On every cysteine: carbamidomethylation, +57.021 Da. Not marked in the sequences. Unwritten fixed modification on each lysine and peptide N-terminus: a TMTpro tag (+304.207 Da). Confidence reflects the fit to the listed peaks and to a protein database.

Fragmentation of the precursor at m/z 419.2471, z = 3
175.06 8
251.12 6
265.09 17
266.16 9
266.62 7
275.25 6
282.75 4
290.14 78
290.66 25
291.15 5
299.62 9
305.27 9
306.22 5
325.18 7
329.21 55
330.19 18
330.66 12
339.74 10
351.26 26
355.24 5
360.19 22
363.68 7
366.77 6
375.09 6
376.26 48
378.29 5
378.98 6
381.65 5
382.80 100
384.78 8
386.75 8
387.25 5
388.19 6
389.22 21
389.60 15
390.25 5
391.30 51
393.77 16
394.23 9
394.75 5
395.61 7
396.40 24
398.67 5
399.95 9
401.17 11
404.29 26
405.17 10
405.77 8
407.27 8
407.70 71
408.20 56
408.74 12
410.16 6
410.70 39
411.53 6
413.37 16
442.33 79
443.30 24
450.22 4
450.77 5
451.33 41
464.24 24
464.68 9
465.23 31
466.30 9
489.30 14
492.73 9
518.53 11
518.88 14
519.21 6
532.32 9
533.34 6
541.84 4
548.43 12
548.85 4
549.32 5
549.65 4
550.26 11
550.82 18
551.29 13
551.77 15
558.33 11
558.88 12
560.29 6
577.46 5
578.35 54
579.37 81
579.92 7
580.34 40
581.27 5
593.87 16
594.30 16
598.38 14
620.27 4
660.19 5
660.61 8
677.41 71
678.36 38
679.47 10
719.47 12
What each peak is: {"175.06": "y1", "290.14": "y5^2", "329.21": "y3", "339.74": "y6^2", "396.40": "y7^2", "407.70": "b4^2", "442.33": "y4", "443.30": "y4+i", "464.24": "b5^2", "465.23": "b1", "466.30": "b1+i", "492.73": "b6^2", "560.29": "b2-H2O", "578.35": "b2", "579.37": "y5", "677.41": "b3"}
Peptide matches: {"CLVHLGPR": "99%"}
Molecular formula: C49[13C]7H95N15[15N]2O13S; Calculated monoisotopic mass: 1254.7192 Da; Error: +0.3 ppm; Explained intensity: 35%; Bonds covered: 7 of 7; From protein: Beta-glucosidase (KY5_2472c, A0A291Q6S7); Position in protein: 539-546; Organism: Streptomyces formicae; Precursor neutral mass: 1254.719 Da; Termini: one end was not made by the enzyme; Residues whose order the peaks leave open: none

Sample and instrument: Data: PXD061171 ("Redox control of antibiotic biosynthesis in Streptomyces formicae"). The sample was sourced from Streptomyces formicae. Proteins were digested with trypsin. The measurements used Orbitrap Eclipse as the mass spectrometer and CID for fragmentation. Fragment m/z values are accurate only to about 0.5.